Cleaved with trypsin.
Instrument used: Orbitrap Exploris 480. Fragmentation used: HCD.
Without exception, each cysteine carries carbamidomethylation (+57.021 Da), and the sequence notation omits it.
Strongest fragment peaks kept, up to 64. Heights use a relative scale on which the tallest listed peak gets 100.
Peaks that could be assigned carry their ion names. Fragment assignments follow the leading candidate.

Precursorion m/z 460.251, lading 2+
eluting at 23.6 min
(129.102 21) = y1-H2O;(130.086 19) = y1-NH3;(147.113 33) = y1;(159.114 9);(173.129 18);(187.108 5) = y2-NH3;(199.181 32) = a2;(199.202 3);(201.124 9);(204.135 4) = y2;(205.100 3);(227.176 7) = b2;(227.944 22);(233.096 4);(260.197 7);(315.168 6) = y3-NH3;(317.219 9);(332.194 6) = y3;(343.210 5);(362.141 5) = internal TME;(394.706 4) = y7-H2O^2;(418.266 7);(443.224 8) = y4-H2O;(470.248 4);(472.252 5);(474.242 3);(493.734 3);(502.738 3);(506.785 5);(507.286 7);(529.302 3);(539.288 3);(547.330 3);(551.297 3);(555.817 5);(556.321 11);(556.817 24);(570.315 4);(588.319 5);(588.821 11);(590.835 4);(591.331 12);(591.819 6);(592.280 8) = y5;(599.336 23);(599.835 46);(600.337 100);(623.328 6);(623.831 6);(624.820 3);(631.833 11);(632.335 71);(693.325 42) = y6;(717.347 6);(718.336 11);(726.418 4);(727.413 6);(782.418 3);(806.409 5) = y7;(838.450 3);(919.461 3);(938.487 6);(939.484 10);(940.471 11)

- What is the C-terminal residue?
  Residue: lysine (K).

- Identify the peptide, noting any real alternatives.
  LITMEQGK - confident, 99%

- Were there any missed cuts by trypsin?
  None were missed.